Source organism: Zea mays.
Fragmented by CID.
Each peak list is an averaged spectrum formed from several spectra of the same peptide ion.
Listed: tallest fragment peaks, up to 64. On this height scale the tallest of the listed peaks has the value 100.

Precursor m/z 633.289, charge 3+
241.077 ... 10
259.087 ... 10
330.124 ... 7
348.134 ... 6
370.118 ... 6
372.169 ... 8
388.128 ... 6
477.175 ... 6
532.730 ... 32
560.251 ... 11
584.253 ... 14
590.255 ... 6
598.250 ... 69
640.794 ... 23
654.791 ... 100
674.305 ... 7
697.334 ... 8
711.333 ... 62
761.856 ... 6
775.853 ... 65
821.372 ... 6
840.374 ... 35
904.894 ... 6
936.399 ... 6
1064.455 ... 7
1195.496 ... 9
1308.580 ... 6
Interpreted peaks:
241.077	int(EE-H2O)
259.087	int(EE)
330.124	y3-H2O
348.134	y3
370.118	int(EEE-H2O)
372.169	int(LEE)
388.128	int(EEE)
477.175	y4
532.730	b9++
590.255	y5
598.250	b10++
654.791	b11++
674.305	b6
711.333	b12++
775.853	b13++
821.372	b7
840.374	b14++
904.894	b15++
936.399	b8
1064.455	b9
1195.496	b10
1308.580	b11
Peptide: GHGVWHFDQMLLEEEA
Assignment confidence: 99%
Molecular formula: C85H120N22O26S
Theoretical neutral mass: 1896.8465 Da
From protein: Ferritin-1, chloroplastic (FER1, P29036)
Organism: Zea mays
Order taken from the database: G1-H6